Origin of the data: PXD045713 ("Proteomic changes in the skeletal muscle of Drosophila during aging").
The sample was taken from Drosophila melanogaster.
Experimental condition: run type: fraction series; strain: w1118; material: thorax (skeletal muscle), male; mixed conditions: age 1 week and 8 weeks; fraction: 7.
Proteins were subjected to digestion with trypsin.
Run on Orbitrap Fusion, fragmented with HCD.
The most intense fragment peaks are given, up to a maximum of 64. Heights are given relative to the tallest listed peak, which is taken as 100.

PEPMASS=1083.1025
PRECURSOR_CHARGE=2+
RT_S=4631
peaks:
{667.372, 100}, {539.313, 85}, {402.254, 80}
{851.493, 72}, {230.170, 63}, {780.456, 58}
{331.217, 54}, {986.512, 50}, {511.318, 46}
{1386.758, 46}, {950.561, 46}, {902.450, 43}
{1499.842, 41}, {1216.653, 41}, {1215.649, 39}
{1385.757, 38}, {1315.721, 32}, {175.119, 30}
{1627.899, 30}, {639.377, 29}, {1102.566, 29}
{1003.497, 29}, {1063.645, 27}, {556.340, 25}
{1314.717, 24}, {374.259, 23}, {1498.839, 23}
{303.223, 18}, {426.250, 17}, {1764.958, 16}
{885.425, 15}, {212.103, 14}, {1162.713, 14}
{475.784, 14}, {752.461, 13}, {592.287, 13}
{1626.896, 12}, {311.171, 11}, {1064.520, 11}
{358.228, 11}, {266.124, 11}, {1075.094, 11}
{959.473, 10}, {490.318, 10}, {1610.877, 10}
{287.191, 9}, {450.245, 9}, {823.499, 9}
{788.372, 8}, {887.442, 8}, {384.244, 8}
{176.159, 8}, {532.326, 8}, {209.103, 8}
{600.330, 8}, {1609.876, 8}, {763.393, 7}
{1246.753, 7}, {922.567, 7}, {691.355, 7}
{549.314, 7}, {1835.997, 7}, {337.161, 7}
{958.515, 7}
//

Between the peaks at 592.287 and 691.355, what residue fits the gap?
The distance between the peaks is 99.068, which fits the residue mass of valine (V), 99.068.

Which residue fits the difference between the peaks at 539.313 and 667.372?
A gap of 128.059 fits glutamine (Q), residue mass 128.059.

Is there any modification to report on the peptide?
Yes, the peptide bears a TMT 6/10/11-plex tag on the N-terminus.

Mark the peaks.
y1 +R: 175.119
y5: 592.287
y6 +V: 691.355
y8 +PN: 902.450
y9 +T: 1003.497
y10 +V: 1102.566
y11 +L: 1215.649
y12 +V: 1314.717
y13 +A: 1385.757
y14 +L: 1498.839
y15 +Q: 1626.896
b1 +(+229.16)-T: 331.217
b2 +A: 402.254
b3 +H: 539.313
b4 +Q: 667.372
b5 +L: 780.456
b6 +A: 851.493
b7 +V: 950.561
b8 +L: 1063.645
b9 +V: 1162.713
y7-17: 788.372
y8-17: 885.425
y15-17: 1609.876
b2-18: 384.244
a1: 303.223
a2: 374.259
a3: 511.318
a4: 639.377
a5: 752.461
a6: 823.499
a7: 922.567
int AH: 209.103
int PN: 212.103
int HQ: 266.124
int PNV: 311.171
int AHQ: 337.161
int AHQL: 450.245
tag ion: 230.170
y11 M+1: 1216.653
y12 M+1: 1315.721
y13 M+1: 1386.758
y14 M+1: 1499.842
y15-17 M+1: 1610.877

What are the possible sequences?
(+229.16)-TAHQLAVLVTPNVSQAMR (confidence 0.99)

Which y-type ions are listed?
y1, y5, y6, y8, y9, y10, y11, y12, y13, y14 and y15.

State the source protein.
glycogenin glucosyltransferase (Gyg, A0A0B4LFW5), residues 31 to 48 (not unique: other genes encoding it, 1).

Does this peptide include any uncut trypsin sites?
Zero missed sites.

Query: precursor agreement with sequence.
Using the theoretical m/z of 1083.1068, one obtains an error of -3.9 ppm.